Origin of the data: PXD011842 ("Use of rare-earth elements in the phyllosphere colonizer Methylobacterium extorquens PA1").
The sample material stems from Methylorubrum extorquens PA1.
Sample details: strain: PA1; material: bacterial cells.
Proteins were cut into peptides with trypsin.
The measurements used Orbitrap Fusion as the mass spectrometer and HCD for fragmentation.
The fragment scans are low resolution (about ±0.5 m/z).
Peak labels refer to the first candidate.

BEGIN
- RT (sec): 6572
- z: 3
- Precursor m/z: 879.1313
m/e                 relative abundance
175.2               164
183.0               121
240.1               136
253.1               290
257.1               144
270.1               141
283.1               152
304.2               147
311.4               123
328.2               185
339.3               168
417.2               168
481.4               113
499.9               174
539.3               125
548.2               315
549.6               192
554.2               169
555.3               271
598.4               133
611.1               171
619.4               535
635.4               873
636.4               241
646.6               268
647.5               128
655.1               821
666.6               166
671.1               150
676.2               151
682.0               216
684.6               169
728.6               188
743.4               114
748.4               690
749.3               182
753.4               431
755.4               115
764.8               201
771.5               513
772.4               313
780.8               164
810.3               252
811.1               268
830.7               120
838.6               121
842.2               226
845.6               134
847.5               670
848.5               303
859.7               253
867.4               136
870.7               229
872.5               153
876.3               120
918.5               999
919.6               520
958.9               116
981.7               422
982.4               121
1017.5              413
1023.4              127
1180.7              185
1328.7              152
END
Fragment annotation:
175.2 y1
304.2 y2
417.2 y3
548.2 y4
635.4 y5
748.4 y6
847.5 y7
918.5 y8
1017.5 y9
1180.7 y10
270.1 b2
684.6 b6
771.5 b7
981.7 b9
555.3 b10^2
619.4 b11^2
655.1 b12^2
728.6 b13^2
810.3 b14^2
859.7 b15^2
753.4 b7-H2O
339.3 a3
743.4 a7
636.4 y5 M+1
749.3 y6 M+1
772.4 b7 M+1
848.5 y7 M+1
919.6 y8 M+1
Best candidate: IRPDAMSPLQQAFYVAVLSMIER (confidence 0.99)
PTMs: none
Precursor error: +2.2 ppm
Share of listed intensity explained: 64%
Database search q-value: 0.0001
Observed mass: 2634.372 Da
Order taken from the database: I1-R2, P3-M6, P8-L9